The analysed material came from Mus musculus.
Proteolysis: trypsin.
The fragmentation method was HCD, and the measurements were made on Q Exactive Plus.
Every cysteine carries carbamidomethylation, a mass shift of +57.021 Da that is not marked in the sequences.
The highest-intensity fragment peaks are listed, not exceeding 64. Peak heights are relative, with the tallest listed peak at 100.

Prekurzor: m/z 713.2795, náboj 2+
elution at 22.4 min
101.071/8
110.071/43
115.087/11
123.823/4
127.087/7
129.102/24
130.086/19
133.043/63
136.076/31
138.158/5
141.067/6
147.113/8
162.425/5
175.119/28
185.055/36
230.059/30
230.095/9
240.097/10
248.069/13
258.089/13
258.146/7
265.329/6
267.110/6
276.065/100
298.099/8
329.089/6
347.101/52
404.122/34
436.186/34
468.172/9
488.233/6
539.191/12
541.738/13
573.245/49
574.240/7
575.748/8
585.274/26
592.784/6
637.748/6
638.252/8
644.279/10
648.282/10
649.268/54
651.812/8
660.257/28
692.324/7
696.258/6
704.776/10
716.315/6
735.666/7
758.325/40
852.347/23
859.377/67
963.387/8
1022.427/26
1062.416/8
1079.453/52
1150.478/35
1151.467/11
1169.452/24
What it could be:
1. CDAGYTGQHCEK	99%
Calculated monoisotopic mass: 1424.5449 Da
Bonds covered: 8 of 11
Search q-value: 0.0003
Measured neutral mass: 1424.544 Da
What each peak is:
101.071/8 <immonium Q>
110.071/43 <immonium H>
115.087/11 <?>
123.823/4 <?>
127.087/7 <?>
129.102/24 <y1-H2O>
130.086/19 <y1-NH3>
133.043/63 <a1>
136.076/31 <immonium Y>
138.158/5 <?>
141.067/6 <?>
147.113/8 <y1>
162.425/5 <?>
175.119/28 <?>
185.055/36 <?>
230.059/30 <?>
230.095/9 <?>
240.097/10 <?>
248.069/13 <a2>
258.089/13 <?>
258.146/7 <y2-H2O>
265.329/6 <?>
267.110/6 <?>
276.065/100 <b2>
298.099/8 <?>
329.089/6 <b3-H2O>
347.101/52 <b3>
404.122/34 <b4>
436.186/34 <y3>
468.172/9 <?>
488.233/6 <?>
539.191/12 <?>
541.738/13 <?>
573.245/49 <y4>
574.240/7 <?>
575.748/8 <y10(2+)>
585.274/26 <?>
592.784/6 <?>
637.748/6 <?>
638.252/8 <?>
644.279/10 <?>
648.282/10 <?>
649.268/54 <?>
651.812/8 <?>
660.257/28 <?>
692.324/7 <?>
696.258/6 <?>
704.776/10 <p-NH3(2+)>
716.315/6 <?>
735.666/7 <?>
758.325/40 <y6>
852.347/23 <?>
859.377/67 <y7>
963.387/8 <?>
1022.427/26 <y8>
1062.416/8 <y9-NH3>
1079.453/52 <y9>
1150.478/35 <y10>
1151.467/11 <?>
1169.452/24 <?>